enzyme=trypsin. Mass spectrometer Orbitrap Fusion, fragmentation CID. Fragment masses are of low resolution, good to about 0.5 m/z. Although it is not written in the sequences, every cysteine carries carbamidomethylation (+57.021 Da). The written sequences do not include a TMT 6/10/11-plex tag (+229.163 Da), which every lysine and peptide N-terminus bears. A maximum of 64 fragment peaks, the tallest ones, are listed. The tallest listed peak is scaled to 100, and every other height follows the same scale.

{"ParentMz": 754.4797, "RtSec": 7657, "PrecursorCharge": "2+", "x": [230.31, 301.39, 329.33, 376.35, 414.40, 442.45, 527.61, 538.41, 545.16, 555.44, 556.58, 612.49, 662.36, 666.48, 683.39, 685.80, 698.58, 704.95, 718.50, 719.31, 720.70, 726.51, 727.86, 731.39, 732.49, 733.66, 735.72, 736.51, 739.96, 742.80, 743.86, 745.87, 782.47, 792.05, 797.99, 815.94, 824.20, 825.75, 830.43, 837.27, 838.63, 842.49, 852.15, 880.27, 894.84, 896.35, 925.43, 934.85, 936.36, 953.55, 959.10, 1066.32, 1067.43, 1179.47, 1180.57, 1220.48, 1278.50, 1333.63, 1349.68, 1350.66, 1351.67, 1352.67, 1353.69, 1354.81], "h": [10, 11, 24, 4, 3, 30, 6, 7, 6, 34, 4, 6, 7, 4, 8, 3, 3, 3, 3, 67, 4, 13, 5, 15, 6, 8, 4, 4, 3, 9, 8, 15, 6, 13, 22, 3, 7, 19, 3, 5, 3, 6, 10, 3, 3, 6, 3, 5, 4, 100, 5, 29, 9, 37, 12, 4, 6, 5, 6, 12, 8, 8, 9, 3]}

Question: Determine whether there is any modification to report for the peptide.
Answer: No modifications to list.

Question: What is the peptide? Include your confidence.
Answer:
1. VLIGNVQPGILR: almost certain, 99%

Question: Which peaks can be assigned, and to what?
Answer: a1 = 301.39, b1 = 329.33, a2 = 414.40, b2 = 442.45, a3 = 527.61, y5 or b3 = 555.44, b4 = 612.49, y6-NH3 = 666.48, y6 = 683.39, a5 = 698.58, b5 = 726.51, y7 = 782.47, b6 = 825.75, y9 = 953.55, y11 = 1179.47, y11 isotope = 1180.57

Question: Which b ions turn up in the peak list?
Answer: b1, b2, b4, b5 and b6.

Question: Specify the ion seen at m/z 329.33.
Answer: Ion b1 is the peak at m/z 329.33: the first residue (V), charge 1+.

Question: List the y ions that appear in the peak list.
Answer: y6, y7, y9 and y11.